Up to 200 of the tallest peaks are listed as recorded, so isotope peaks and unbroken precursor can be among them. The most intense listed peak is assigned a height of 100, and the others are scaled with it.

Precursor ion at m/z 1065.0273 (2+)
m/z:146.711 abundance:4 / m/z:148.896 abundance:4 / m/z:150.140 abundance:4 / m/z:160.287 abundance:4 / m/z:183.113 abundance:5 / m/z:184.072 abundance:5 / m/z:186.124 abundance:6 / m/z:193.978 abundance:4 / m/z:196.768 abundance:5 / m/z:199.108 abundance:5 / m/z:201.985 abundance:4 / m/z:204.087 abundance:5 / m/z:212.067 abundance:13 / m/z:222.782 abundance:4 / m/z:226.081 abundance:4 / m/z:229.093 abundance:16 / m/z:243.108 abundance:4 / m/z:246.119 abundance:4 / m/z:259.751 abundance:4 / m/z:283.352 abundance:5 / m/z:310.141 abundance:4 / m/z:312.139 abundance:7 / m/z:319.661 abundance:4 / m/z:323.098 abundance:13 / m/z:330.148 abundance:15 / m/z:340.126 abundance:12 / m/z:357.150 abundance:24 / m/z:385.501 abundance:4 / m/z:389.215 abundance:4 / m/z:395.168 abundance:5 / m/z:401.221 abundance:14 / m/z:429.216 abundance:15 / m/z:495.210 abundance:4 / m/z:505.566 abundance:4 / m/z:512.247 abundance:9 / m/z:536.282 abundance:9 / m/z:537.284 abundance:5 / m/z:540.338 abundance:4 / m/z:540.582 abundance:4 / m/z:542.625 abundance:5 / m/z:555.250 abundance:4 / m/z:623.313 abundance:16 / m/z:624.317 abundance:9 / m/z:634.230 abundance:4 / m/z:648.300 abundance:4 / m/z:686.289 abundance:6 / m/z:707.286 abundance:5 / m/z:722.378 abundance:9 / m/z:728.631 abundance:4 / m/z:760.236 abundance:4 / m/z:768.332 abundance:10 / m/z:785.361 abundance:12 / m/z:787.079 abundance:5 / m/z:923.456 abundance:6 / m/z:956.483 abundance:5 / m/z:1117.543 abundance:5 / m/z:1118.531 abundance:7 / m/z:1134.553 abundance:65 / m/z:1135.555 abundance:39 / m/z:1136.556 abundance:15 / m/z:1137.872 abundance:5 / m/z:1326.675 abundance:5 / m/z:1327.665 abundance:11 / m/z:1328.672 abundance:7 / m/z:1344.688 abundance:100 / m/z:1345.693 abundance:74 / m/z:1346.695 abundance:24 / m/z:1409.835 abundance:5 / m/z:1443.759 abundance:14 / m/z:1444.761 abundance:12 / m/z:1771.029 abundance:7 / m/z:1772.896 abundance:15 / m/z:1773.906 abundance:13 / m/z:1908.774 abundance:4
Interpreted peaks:
* 199.11 = int PT
* 212.07 = b2-NH3
* 229.09 = b2
* 243.11 = int NQ
* 312.14 = int PTM-H2O
* 330.15 = int PTM
* 340.13 = b3-NH3
* 357.15 = b3
* 389.22 = y4
* 429.22 = int PTMV
* 512.25 = int PNSNV
* 536.28 = y5
* 537.28 = y5 isotope
* 555.25 = b5
* 623.31 = y6
* 624.32 = y6 isotope
* 686.29 = b6
* 722.38 = y7
* 768.33 = b7-NH3
* 785.36 = b7
* 923.46 = y9
* 1134.55 = y11
* 1135.56 = y11 isotope
* 1136.56 = y11 2nd isotope
* 1326.68 = y13-H2O
* 1327.67 = y13-NH3
* 1328.67 = y13-NH3 isotope
* 1344.69 = y13
* 1345.69 = y13 isotope
* 1346.70 = y13 2nd isotope
* 1443.76 = y14
* 1444.76 = y14 isotope
* 1772.90 = y17
* 1773.91 = y17 isotope
Suggested sequence: NNQPTMVPIPNSNVSFGNAK (99%)
Mods: none
Formula: C91H145N27O30S
Mass error: +1.4 ppm
Matched intensity: 75%
Neutral mass: 2128.040 Da

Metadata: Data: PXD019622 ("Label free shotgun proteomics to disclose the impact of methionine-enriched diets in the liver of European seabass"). The sample originates from Dicentrarchus labrax. Peptides were generated by digestion with trypsin. The peptides were measured on Q Exactive.